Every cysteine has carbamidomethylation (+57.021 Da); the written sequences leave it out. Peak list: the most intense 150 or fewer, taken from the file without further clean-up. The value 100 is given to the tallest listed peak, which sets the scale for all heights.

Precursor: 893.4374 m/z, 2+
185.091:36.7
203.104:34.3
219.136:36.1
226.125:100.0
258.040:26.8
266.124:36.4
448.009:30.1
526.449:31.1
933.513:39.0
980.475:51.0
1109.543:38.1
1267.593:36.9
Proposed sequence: HQGTITVNEEGTQATTV (strong, 90%)
Calculated monoisotopic mass: 1784.8541 Da
Precursor error: +3.5 ppm
Intensity explained: 40%
Bonds covered: 5 of 16
From protein: Heparin cofactor 2 (SERPIND1, P05546)
Location: 439-455
Species: Homo sapiens
Order taken from the database: H1-Q2, G3-E9, G11-T12, Q13-T15, T16-V17
Fragment annotation: 219.136 is y2; 266.124 is b2; 980.475 is b9; 1109.543 is b10; 1267.593 is b12

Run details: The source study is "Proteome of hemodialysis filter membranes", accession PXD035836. This one is from Homo sapiens. The proteins underwent trypsin digestion. Fragmentation used: HCD.